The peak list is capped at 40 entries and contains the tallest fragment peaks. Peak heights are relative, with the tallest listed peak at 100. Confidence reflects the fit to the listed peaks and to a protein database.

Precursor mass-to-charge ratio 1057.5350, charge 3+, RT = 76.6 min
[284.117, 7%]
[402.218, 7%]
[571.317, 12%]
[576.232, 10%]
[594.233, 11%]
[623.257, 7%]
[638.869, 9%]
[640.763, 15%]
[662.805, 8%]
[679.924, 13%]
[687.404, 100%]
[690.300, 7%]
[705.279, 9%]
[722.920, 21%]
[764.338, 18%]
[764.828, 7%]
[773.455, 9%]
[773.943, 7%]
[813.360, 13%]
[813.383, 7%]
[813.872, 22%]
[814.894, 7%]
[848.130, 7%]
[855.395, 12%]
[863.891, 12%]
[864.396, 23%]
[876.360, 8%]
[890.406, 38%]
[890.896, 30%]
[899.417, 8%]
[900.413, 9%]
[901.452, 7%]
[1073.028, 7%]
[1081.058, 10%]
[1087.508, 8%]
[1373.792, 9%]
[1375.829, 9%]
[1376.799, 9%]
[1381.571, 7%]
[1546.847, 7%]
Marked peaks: 571.317 y5 | 638.869 y12++ | 1373.792 y13 | 687.404 y13++ | 722.920 y14++ | 773.455 y15++ | 594.233 b5 | 284.117 b3-H2O | 576.232 b5-H2O | 705.279 b6-NH3
Assignment: ATEEYQSGQGTQVFVTAPPSLPVVIGPLER
Posterior probability: 0.60
Other candidates: none of these (confidence 0.40)

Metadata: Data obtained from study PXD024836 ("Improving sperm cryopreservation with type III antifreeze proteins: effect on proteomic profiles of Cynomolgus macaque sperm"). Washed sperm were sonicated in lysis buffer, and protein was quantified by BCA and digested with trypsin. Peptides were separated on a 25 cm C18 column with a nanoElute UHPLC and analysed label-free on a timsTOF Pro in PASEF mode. Experimental condition: organism: Macaca fascicularis; material: sperm. Proteolysis was carried out with trypsin. Analysis was carried out on timsTOF Pro.